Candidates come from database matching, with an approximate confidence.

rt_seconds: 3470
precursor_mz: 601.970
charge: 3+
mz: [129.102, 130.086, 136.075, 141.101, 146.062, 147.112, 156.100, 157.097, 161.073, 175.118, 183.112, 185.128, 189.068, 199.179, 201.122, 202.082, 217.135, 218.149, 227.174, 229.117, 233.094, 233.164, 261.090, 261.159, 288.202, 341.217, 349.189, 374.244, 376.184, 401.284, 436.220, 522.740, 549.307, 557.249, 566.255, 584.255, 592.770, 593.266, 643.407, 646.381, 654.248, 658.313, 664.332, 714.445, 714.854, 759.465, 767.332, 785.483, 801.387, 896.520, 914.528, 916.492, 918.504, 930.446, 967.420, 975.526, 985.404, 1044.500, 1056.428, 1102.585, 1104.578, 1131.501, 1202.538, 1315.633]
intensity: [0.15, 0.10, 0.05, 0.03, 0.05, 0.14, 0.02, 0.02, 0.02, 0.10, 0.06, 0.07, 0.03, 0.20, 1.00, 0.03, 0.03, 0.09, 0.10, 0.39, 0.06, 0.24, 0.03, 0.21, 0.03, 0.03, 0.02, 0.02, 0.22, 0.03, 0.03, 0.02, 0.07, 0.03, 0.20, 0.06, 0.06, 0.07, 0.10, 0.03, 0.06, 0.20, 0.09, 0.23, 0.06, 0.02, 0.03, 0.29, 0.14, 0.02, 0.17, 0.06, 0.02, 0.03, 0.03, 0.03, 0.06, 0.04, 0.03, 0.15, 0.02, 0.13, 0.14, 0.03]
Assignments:
- y1, 147.112
- y2, 218.149
- y3, 349.189
- y4, 436.220
- y5, 549.307
- y6, 664.332
- y7, 801.387
- y9 2+, 522.740
- y10, 1131.501
- y10 2+, 566.255
- y11, 1202.538
- y12, 1315.633
- y12 2+, 658.313
- y13 2+, 714.854
- b2, 229.117
- b3, 376.184
- y1-H2O, 129.102
- y1-NH3, 130.086
- y10-H2O 2+, 557.249
- y11-H2O 2+, 592.770
- y11-NH3 2+, 593.266
- a2, 201.122
- int(IA), 185.128
- int(LI-CO), 199.179
- int(SN), 202.082
- int(LI), 227.174
- int(LF-CO), 233.164
- int(LF), 261.159
- int(LFL), 374.244
Top hit: DLFLIASNEHDLSMAK
Estimated probability: 99%
Next best: none in contention
Molecular formula: C79H126N20O26S; Share of listed intensity explained: 67%; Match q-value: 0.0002; Organism: Xenopus laevis

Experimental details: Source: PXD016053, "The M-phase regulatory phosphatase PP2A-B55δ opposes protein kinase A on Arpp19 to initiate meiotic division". Source organism: Xenopus laevis. The proteins had been digested by trypsin. The peptides were measured on Q Exactive Plus.